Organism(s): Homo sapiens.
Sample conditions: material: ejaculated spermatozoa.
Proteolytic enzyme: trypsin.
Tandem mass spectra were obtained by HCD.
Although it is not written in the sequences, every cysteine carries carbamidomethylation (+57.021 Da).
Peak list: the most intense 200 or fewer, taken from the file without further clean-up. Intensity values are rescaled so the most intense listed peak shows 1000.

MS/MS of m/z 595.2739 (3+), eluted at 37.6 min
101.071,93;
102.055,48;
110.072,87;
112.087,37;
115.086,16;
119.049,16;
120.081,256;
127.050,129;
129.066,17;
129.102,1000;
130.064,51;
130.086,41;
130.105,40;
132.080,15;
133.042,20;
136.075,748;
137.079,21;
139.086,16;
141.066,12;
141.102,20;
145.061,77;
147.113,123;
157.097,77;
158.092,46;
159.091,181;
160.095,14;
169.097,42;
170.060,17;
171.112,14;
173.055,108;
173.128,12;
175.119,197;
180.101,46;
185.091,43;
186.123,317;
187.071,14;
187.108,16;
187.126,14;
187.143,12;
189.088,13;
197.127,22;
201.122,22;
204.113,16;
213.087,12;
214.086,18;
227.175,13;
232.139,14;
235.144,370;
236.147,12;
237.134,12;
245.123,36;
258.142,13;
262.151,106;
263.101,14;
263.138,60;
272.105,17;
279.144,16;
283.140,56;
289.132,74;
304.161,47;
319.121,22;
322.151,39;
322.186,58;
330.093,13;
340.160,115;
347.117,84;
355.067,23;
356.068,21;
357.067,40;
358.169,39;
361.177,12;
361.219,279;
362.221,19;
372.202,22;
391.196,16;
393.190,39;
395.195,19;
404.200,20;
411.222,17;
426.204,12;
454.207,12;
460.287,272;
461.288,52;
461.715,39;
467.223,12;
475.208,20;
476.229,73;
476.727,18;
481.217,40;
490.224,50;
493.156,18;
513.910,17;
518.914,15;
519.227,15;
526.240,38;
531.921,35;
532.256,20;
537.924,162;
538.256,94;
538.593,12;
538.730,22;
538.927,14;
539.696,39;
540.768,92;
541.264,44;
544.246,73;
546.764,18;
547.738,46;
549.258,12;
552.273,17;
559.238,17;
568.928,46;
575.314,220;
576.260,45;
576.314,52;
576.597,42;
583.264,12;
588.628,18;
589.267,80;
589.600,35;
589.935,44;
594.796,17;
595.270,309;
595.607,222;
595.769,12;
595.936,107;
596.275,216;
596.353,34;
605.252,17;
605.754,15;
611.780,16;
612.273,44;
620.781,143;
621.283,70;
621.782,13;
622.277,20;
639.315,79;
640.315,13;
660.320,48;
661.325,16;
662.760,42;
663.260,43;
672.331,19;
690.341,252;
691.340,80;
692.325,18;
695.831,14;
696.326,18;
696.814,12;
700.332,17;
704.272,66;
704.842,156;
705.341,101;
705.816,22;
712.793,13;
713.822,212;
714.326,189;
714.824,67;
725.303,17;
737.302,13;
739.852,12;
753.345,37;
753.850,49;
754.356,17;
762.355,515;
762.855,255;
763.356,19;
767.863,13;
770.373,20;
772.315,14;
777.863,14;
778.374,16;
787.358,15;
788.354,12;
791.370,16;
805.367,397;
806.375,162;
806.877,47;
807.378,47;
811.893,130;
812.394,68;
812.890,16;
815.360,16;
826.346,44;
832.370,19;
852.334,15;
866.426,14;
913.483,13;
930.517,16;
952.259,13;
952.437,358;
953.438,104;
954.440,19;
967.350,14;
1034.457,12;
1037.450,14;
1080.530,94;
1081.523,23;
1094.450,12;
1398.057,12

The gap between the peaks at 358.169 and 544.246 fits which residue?
Between the peaks lies a gap of 186.077, matching tryptophan (W), for which the residue mass is 186.079.

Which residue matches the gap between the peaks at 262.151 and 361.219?
The gap equals 99.068 and corresponds to valine (V), which has a residue mass of 99.068.

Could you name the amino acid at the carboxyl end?
R, arginine.

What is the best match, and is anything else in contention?
GDGKWCKFDDDVVSR, secure

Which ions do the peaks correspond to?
[(805.37, "y7"), (952.44, "y8"), (186.12, "int GK"), (595.27, "prec³⁺"), (361.22, "y3"), (460.29, "y4"), (120.08, "immonium F"), (690.34, "y6"), (595.61, "prec³⁺ 13C"), (575.31, "y5"), (713.82, "y11²⁺"), (175.12, "y1"), (714.33, "y11²⁺ 13C"), (159.09, "immonium W"), (537.92, "y13³⁺"), (806.38, "y7 13C"), (620.78, "y10²⁺"), (340.16, "b4-H2O"), (173.06, "b2"), (262.15, "y2"), (953.44, "y8 13C"), (1080.53, "y9"), (538.26, "y13³⁺ 13C"), (540.77, "y9²⁺"), (347.12, "int WC"), (589.27, "prec-H2O³⁺"), (691.34, "y6 13C"), (145.06, "a2"), (289.13, "int CK"), (544.25, "b5"), (621.28, "y10²⁺ 13C"), (714.82, "y11²⁺ 13C2"), (576.31, "y5 13C"), (461.29, "y4 13C"), (490.22, "b8²⁺"), (807.38, "y7 13C2"), (158.09, "y1-NH3"), (547.74, "b9²⁺"), (612.27, "y10-NH3²⁺"), (589.94, "prec-H2O³⁺ 13C2"), (663.26, "b11²⁺ 13C"), (662.76, "b11²⁺"), (169.10, "int VS-H2O"), (481.22, "b8-H2O²⁺"), (358.17, "b4"), (526.24, "b5-H2O"), (112.09, "immonium R-NH3"), (245.12, "y2-NH3"), (589.60, "prec-H2O³⁺ 13C"), (372.20, "int GKW"), (319.12, "int WC-CO"), (538.73, "b9-H2O²⁺"), (133.04, "immonium C(cam)"), (475.21, "int KWC"), (622.28, "int WCKF"), (832.37, "b7"), (362.22, "y3 13C"), (672.33, "y6-H2O"), (954.44, "y8 13C2"), (493.16, "int FDDD"), (605.25, "b10²⁺"), (391.20, "int KFD"), (187.11, "int VS"), (611.78, "y10-H2O²⁺"), (605.75, "b10²⁺ 13C"), (787.36, "y7-H2O"), (518.91, "y12³⁺"), (777.86, "y12²⁺"), (538.93, "y13³⁺ 13C3"), (187.13, "int GK 13C"), (263.10, "int FD"), (160.10, "immonium W 13C"), (621.78, "y10²⁺ 13C2"), (788.35, "y7-H2O 13C"), (538.59, "y13³⁺ 13C2")]